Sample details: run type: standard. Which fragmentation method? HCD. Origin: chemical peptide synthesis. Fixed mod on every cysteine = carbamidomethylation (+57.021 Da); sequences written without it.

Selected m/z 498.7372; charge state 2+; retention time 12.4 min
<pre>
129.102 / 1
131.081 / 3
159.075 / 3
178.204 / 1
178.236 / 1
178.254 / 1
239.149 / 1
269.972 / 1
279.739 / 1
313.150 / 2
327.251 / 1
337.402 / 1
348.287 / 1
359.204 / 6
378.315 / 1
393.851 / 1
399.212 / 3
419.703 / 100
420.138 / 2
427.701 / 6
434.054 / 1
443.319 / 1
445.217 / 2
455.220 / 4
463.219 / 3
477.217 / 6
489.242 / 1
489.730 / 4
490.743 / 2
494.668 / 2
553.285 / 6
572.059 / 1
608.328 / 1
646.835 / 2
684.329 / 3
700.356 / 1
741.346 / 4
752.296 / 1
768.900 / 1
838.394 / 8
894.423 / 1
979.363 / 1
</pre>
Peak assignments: {"y3": 359.20, "y5": 553.29, "y6": 684.33, "y7": 741.35, "y8": 838.39, "y8²⁺": 419.70, "y9²⁺": 455.22, "b2": 159.08, "b4": 313.15, "a2": 131.08, "precursor-H2O²⁺": 489.73}
Peptide candidates:
* SAPGMGHPRS (confidence 99%)
Formula: C40H65N15O13S
Backbone bonds with an ion: 6 of 9
Residues whose order the peaks leave open: G6-H7, P8-S10